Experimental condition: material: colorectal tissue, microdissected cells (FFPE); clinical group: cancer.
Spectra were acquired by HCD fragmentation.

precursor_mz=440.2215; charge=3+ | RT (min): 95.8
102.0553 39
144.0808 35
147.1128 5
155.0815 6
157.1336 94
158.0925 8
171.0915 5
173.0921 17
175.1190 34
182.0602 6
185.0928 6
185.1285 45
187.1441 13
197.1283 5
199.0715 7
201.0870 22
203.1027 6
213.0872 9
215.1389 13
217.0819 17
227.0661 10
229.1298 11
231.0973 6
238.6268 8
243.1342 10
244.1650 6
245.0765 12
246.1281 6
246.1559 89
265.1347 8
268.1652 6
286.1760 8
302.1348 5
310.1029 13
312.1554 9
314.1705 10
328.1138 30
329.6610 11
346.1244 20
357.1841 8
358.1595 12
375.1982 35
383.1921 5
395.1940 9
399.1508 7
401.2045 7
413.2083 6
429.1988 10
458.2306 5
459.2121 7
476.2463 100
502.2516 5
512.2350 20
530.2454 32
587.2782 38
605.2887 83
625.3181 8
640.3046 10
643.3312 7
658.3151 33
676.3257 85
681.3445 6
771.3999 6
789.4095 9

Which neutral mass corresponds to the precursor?
Mass (neutral) 1317.643 Da, computed as (m/z − 1.00728) × 3.

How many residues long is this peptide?
Its length is 12 residues.

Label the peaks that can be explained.
175.1190,y1
246.1559,y2
375.1982,y3
476.2463,y4
238.6268,y4 2+
605.2887,y5
676.3257,y6
789.4095,y7
185.1285,b2
314.1705,b3
429.1988,b4
530.2454,b5
643.3312,b6
158.0925,y1-NH3
229.1298,y2-NH3
357.1841,y3-H2O
458.2306,y4-H2O
587.2782,y5-H2O
658.3151,y6-H2O
329.6610,y6-H2O 2+
771.3999,y7-H2O
512.2350,b5-H2O
625.3181,b6-H2O
157.1336,a2
286.1760,a3
401.2045,a4
502.2516,a5
173.0921,internal AE-CO
187.1441,internal TL-CO
197.1283,internal TL-H2O
199.0715,internal DT-H2O
201.0870,internal AE
203.1027,internal ET-CO
213.0872,internal ET-H2O
215.1389,internal TL
217.0819,internal DT
227.0661,internal ED-H2O
231.0973,internal ET
243.1342,internal LE
245.0765,internal ED
302.1348,internal AET
328.1138,internal EDT-H2O
346.1244,internal EDT
358.1595,internal LED
459.2121,internal LEDT
102.0553,imm(E)

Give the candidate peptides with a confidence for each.
ALEDTLAETEAR
Confidence: 0.99
Alternatives: none